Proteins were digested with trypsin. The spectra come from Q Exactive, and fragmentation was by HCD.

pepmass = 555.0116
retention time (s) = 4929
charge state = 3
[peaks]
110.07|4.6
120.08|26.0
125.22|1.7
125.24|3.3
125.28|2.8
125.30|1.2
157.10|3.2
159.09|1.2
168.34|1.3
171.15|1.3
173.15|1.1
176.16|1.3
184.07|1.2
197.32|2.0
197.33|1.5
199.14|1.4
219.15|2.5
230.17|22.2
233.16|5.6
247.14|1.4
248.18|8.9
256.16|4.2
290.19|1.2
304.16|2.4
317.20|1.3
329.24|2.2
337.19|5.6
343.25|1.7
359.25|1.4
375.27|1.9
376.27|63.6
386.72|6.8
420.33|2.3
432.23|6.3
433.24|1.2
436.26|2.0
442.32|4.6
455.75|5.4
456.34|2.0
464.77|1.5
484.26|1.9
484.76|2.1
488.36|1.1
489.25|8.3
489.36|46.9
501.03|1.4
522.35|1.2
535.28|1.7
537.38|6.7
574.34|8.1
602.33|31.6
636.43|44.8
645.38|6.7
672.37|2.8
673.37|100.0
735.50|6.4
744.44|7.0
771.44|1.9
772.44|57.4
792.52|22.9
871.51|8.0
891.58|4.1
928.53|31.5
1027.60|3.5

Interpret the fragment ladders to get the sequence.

The neutral mass is 1662.013 Da for the 3+ precursor at m/z 555.0116.

With water plus a proton (19.018) as the starting point, the y ladder from the C-terminus reads:
y1 376.27: +357.25 = K(+229.16)
y2 489.36: +113.09 = L/I
y3 636.43: +147.07 = F
y4 735.50: +99.07 = V
y5 792.52: +57.02 = G
y6 891.58: +99.06 = V
MH+ minus the last y ion: 771.44 = an unassigned stretch

The b series is read from the N-terminus and starts from a proton (1.007):
b1 317.20: +316.19 = S with the terminal +229.16
b2 432.23: +115.03 = D
b3 489.25: +57.02 = G
b4 602.33: +113.08 = L/I
b5 673.37: +71.04 = A
b6 772.44: +99.07 = V
b7 871.51: +99.07 = V
b8 928.53: +57.02 = G
b9 1027.60: +99.07 = V
Between the last b ion and the whole peptide (MH+ - H2O): 617.41 = an unassigned stretch

Result: (tmt)-SDGLAVVGVFLK(tmt), 1662.012 Da (calculated). Caveat: nothing in these steps tells L from I.

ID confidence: very strong
Fragment matches: imm F 120.08; internal-VG 157.10; internal-VV-CO 171.15; internal-VV 199.14; internal-VF-CO 219.15; intact tag 230.17; internal-VF 247.14; internal-VVG 256.16; internal-GVF 304.16; b1 317.20; y1-NH3 359.25; y1 376.27; b2 432.23; b3 489.25; y2 489.36; a4 574.34; b4 602.33; y3 636.43; a5 645.38; b5 673.37; y4 735.50; a6 744.44; b6 772.44; y5 792.52; b7 871.51; y6 891.58; b8 928.53; b9 1027.60